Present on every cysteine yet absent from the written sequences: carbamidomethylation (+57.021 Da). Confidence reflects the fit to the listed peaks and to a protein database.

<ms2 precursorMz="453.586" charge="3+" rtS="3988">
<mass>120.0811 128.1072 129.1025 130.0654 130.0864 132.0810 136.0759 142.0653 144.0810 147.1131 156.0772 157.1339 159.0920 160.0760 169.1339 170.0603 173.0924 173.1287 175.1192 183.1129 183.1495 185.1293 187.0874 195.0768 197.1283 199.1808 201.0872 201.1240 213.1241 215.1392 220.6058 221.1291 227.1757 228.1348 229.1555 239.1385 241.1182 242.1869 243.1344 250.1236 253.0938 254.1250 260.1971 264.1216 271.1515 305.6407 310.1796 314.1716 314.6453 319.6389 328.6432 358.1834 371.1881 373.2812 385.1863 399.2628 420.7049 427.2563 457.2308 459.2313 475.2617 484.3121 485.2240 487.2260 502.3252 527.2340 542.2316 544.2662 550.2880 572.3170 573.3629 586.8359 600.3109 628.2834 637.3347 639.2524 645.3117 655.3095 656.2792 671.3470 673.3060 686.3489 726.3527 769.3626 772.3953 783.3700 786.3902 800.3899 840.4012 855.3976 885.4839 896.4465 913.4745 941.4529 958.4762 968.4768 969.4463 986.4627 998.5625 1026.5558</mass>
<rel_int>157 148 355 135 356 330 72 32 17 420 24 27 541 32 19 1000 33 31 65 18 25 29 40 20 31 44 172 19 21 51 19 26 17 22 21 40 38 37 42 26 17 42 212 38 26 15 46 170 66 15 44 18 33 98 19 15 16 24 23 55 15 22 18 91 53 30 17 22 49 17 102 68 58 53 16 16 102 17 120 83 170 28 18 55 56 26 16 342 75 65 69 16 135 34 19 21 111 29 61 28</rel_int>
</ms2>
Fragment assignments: y1 = 147.1131; y2 = 260.1971; y3 = 373.2812; y4 = 502.3252; y5 = 573.3629; y10^2+ = 586.8359; b3 = 457.2308; b4 = 544.2662; b5 = 673.3060; b6 = 786.3902; b8 = 986.4627; y1-H2O = 129.1025; y1-NH3 = 130.0864; y2-H2O = 242.1869; y4-H2O = 484.3121; b3-NH3^2+ = 220.6058; b4-NH3 = 527.2340; b4-NH3^2+ = 264.1216; b5-NH3 = 656.2792; b5-NH3^2+ = 328.6432; b6-NH3 = 769.3626; b6-NH3^2+ = 385.1863; b7-NH3 = 840.4012; b7-NH3^2+ = 420.7049; b8-NH3 = 969.4463; b8-NH3^2+ = 485.2240; a5 = 645.3117; a8 = 958.4762; int. EIA = 314.1716; int. NRS = 358.1834; int. IAEL = 427.2563; int. NRSE = 487.2260; Imm-W = 159.0920
Candidate: WNRSEIAELLK
Conf.: near certain, 99%
Modified residues: none; Molecular formula: C61H99N17O18; Monoisotopic mass: 1357.7354 Da; Protein match: Ankyrin repeat protein (TDE_2693, Q73J83); Protein's organism: Treponema denticola; Observed mass: 1357.736 Da; Order not fixed by the main ion series: N2-R3

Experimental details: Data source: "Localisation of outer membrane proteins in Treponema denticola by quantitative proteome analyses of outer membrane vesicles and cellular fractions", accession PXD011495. Sample origin: Treponema denticola ATCC 35405. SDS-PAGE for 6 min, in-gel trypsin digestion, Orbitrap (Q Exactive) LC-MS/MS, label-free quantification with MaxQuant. The sample: strain: ATCC 35405. The proteins had been digested by trypsin. Mass spectrometer Q Exactive, fragmentation HCD.